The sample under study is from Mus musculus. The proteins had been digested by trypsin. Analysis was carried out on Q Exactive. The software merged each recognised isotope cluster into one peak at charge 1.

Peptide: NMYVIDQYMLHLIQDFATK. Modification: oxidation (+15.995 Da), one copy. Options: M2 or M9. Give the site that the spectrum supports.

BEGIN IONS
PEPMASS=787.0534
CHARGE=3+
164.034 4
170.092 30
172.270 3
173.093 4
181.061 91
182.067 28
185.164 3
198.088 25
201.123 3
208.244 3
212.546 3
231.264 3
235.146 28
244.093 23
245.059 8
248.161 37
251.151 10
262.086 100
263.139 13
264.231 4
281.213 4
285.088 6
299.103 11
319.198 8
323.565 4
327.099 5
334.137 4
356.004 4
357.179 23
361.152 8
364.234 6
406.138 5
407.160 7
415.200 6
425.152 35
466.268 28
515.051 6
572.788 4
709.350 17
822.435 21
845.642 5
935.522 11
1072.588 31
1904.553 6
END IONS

Site assignment: M2 (NM[Oxidation]YVIDQYMLHLIQDFATK). Take b2 at 262.086 and b3 at 425.152: this evidence fits M2 and not M9.

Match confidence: 99%
Annotated peaks: 173.093 -> internal AT, 198.088 -> b2-CH4SO, 235.146 -> internal YV-CO, 244.093 -> internal DQ, 245.059 -> b2-NH3, 248.161 -> y2, 251.151 -> internal LH, 262.086 -> b2, 263.139 -> internal YV, 319.198 -> y3, 334.137 -> internal DFA, 357.179 -> internal IDQ, 361.152 -> b3-CH4SO, 364.234 -> internal LHL, 425.152 -> b3, 466.268 -> y4, 709.350 -> y6, 822.435 -> y7, 935.522 -> y8, 1072.588 -> y9